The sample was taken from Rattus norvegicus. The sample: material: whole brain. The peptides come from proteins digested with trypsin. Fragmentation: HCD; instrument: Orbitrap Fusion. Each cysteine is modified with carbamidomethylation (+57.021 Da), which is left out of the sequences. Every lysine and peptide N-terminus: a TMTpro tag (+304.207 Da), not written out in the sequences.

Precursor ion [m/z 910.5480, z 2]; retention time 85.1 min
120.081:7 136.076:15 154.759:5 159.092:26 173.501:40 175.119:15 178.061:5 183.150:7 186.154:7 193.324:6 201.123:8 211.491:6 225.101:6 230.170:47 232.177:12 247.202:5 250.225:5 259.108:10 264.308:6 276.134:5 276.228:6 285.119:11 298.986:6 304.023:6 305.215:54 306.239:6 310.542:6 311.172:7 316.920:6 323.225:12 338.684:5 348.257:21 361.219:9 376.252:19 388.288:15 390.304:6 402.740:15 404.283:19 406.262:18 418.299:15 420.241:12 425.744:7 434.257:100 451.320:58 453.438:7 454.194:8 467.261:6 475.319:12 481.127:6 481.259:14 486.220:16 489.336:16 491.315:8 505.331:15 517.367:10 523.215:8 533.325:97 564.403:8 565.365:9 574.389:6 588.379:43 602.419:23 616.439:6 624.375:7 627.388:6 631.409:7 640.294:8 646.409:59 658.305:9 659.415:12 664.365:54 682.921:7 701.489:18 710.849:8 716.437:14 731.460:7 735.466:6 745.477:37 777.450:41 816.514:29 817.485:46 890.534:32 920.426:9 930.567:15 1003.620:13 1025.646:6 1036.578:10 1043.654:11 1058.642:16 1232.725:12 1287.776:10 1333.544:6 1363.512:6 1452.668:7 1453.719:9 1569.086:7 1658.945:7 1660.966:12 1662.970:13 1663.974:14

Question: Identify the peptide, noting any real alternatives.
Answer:
#1 EVMILITGAHK, 0.99

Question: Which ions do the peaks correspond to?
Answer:
whole tag: 305.215
a1: 406.262
b1: 434.257
y1: 451.320
a2: 505.331
b2: 533.325
y2: 588.379
y3: 659.415
b3: 664.365
y4: 716.437
b4: 777.450
y5: 817.485
b5: 890.534
y6: 930.567
b6: 1003.620
y7-H2O: 1025.646
y7: 1043.654
b9: 1232.725
y9: 1287.776